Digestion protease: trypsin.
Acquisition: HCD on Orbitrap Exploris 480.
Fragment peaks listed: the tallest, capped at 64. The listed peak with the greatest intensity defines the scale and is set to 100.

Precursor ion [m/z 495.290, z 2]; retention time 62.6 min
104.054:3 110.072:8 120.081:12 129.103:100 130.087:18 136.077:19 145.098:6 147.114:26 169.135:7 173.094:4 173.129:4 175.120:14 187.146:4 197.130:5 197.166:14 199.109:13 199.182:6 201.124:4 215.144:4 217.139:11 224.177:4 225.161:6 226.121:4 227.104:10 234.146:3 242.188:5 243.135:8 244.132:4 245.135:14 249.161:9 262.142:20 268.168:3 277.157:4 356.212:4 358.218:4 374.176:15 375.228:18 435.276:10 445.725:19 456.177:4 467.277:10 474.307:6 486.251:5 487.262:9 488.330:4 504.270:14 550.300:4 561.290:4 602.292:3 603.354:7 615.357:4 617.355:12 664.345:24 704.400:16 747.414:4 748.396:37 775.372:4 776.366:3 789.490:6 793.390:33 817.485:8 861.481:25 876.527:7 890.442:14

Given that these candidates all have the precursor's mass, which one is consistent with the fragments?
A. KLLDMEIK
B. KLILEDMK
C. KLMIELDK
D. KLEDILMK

KLMIELDK (C).

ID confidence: 99%
What each peak is: y1+ at 147.114; y2+ at 262.142; y3+ at 375.228; y4+ at 504.270; y5+ at 617.355; y6+ at 748.396; y7+ at 861.481; b2+ at 242.188; b5+ at 615.357; y1-H2O+ at 129.103; y1-NH3+ at 130.087; y2-H2O+ at 244.132; b2-H2O+ at 224.177; b2-NH3+ at 225.161; b6-NH3++ at 356.212; internal-LMI at 358.218; internal-MIE at 374.176; internal-LMIE at 487.262; imm(M) at 104.054